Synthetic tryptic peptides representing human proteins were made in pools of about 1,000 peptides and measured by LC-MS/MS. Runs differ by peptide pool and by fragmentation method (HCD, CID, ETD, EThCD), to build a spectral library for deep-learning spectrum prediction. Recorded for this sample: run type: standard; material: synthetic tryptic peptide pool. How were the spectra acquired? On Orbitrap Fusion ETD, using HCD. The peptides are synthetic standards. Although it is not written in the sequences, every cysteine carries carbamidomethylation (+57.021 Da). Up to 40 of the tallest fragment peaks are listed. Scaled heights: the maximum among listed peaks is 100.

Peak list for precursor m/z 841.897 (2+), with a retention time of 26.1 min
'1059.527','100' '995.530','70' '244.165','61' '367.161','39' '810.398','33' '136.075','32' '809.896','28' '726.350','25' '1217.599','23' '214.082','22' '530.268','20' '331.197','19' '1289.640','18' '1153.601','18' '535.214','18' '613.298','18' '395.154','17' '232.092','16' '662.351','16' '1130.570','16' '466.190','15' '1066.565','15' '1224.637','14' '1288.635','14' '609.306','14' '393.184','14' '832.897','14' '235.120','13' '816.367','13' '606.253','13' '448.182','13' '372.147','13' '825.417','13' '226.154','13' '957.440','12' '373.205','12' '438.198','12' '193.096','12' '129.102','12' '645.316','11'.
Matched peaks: {"y2": 244.17, "y3": 331.20, "y6": 726.35, "y7": 825.42, "y9": 1059.53, "y9²⁺": 530.27, "y10": 1130.57, "y11": 1217.60, "y11²⁺": 609.31, "y12": 1288.64, "b3": 232.09, "b4": 395.15, "b5": 466.19, "b10": 957.44, "y1-H2O": 129.10, "y2-H2O": 226.15, "y6-CH4SO": 662.35, "y9-CH4SO": 995.53, "y10-CH4SO": 1066.57, "y11-CH4SO": 1153.60, "y12-CH4SO": 1224.64, "b3-H2O": 214.08, "b5-H2O": 448.18, "b6-H2O": 535.21, "b7-H2O": 606.25, "a4": 367.16, "a5": 438.20, "precursor-CH4SO²⁺": 809.90, "precursor-H2O²⁺": 832.90, "int. PH": 235.12, "int. SAPH": 393.18, "immonium Y": 136.08, "precursor-CH4SO²⁺ 13C": 810.40, "y12 13C": 1289.64}
Best hit: SSGYASAPHVTM[Oxidation]FSPK
Assignment confidence: almost certain, 99%
PTMs: oxidation on M12
Formula: C74H111N19O24S
Calculated monoisotopic mass: 1681.7770 Da
Intensity explained: 91%
Backbone bonds with an ion: 9 of 15
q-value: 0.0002